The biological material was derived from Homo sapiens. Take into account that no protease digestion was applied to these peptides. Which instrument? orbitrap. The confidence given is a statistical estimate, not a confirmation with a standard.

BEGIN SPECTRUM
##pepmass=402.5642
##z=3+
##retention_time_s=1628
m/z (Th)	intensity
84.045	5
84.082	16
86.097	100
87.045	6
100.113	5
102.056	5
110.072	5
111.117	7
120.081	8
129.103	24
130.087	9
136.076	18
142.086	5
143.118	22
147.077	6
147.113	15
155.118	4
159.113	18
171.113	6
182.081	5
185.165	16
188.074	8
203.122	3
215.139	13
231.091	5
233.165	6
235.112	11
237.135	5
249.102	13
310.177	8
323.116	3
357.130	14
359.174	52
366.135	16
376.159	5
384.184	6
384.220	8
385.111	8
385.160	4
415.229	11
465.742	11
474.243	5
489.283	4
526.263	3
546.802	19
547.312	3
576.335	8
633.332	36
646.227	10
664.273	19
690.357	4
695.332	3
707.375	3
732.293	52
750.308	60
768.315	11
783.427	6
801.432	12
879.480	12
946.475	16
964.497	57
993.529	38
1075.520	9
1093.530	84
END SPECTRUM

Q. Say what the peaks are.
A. 147.113 = y1; 310.177 = y2; 879.480 = y6; 993.529 = y7; 546.802 = y8²⁺; 129.103 = y1-H2O; 130.087 = y1-NH3; 147.077 = y2-NH3²⁺; 185.165 = a2; 84.082 = imm. K-NH3; 86.097 = imm. L/I; 110.072 = imm. H; 136.076 = imm. Y

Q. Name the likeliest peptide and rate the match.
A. IVNHRIYYK (very strong)

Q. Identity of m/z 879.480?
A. m/z 879.480 is y6: the last 6 residues (HRIYYK), charge 1+.

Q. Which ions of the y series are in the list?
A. y1, y2, y6, y7 and y8.

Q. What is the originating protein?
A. Protein fem-1 homolog C (FEM1C, Q96JP0), residues 594 to 602.